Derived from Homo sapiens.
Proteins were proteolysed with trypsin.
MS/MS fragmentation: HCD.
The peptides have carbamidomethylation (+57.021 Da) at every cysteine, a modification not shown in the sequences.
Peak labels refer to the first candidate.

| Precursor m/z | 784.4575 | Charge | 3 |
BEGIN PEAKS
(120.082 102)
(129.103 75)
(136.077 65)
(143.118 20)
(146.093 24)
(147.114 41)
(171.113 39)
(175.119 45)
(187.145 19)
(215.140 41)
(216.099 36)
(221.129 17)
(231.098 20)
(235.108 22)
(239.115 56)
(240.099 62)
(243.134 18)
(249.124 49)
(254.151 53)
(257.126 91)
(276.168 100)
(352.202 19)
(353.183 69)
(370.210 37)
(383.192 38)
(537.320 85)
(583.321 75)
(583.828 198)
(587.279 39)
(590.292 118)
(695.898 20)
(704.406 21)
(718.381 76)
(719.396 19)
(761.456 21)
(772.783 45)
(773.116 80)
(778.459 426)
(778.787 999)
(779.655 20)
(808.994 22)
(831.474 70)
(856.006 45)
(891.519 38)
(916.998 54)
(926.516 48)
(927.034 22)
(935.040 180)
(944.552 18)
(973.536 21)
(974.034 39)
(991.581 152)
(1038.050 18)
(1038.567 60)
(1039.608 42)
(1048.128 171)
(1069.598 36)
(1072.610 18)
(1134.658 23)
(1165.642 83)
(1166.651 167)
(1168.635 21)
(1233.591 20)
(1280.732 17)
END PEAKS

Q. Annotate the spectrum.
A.
- 778.79: precursor-NH3³⁺
- 778.46: precursor-H2O³⁺
- 935.04: y16²⁺
- 1048.13: y18²⁺
- 991.58: y17²⁺
- 590.29: y5
- 276.17: y2
- 257.13: b2
- 718.38: y6
- 831.47: y7
- 353.18: b3-NH3
- 240.10: b2-NH3
- 239.12: b2-H2O
- 926.52: y16-NH3²⁺
- 175.12: y1
- 856.01: y14²⁺
- 1039.61: y18-NH3²⁺
- 891.52: y15²⁺
- 370.21: b3
- 1134.66: b10-NH3
- 704.41: b12²⁺
- 695.90: b12-NH3²⁺
- 231.10: int ET
- 352.20: b3-H2O
- 944.55: y8
- 1072.61: y9

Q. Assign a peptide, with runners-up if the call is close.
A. QQLLSAIRQLQQLLKGQETR (very strong, 99%)

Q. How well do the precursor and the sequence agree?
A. Calculated m/z 784.4554 implies an error of +2.6 ppm.